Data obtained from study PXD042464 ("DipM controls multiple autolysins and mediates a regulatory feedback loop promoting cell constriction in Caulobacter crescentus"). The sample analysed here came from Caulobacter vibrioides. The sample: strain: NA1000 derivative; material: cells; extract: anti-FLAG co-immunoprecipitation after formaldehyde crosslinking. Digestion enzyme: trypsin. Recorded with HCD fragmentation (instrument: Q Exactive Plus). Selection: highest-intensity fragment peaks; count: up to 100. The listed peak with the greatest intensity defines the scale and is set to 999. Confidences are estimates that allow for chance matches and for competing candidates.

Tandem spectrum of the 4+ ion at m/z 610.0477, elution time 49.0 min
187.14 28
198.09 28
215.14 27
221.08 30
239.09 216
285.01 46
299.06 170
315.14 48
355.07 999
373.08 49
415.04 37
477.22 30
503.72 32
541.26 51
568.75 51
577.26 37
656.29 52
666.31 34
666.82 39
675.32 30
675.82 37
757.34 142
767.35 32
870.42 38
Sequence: QDIHPDYHFITVTLTDGSSYK [good]
Molecular formula: C110H161N27O36
Share of listed intensity explained: 22%
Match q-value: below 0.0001
Protein match: Large ribosomal subunit protein bL31 (rpmE, B8H4M5)
Taxon: Caulobacter vibrioides
Neutral mass: 2436.162 Da
Assigned peaks: 541.26 (y(5)), 656.29 (y(6)), 757.34 (y(7)), 870.42 (y(8)), 503.72 (b(8)++), 577.26 (b(9)++), 477.22 (b(4)-NH3), 568.75 (b(9)-NH3++), 675.32 (b(11)-H2O++), 675.82 (b(11)-NH3++)